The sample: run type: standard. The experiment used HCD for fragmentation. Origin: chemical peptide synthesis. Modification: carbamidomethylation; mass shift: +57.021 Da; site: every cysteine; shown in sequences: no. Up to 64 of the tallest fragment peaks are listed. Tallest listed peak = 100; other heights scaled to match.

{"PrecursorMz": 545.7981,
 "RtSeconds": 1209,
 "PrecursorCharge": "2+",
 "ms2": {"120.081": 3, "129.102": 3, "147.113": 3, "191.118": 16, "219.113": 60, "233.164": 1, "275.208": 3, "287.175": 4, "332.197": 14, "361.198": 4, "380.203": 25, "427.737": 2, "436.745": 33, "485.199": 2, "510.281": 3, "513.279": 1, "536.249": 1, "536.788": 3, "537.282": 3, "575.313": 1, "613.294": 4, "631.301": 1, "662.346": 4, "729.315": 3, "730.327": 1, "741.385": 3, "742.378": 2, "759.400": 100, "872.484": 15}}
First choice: AFLPSNGEKK, 0.99
Modified residues: none
Monoisotopic mass: 1089.5819 Da
Precursor error: -0.2 ppm
Intensity explained: 95%
Measured neutral mass: 1089.582 Da
Residues the ladder does not order: N6-E8
Fragment annotation: 120.08 (immonium F), 129.10 (y1-H2O+), 147.11 (y1+), 191.12 (a2+), 219.11 (b2+), 275.21 (y2+), 332.20 (b3+), 380.20 (y7++), 427.74 (y8-H2O++), 436.75 (y8++), 485.20 (internal PSNGE), 510.28 (y9++), 536.79 (parent-H2O++), 537.28 (parent-NH3++), 575.31 (y5+), 613.29 (b6-NH3+), 662.35 (y6+), 741.39 (y7-H2O+), 742.38 (y7-NH3+), 759.40 (y7+), 872.48 (y8+)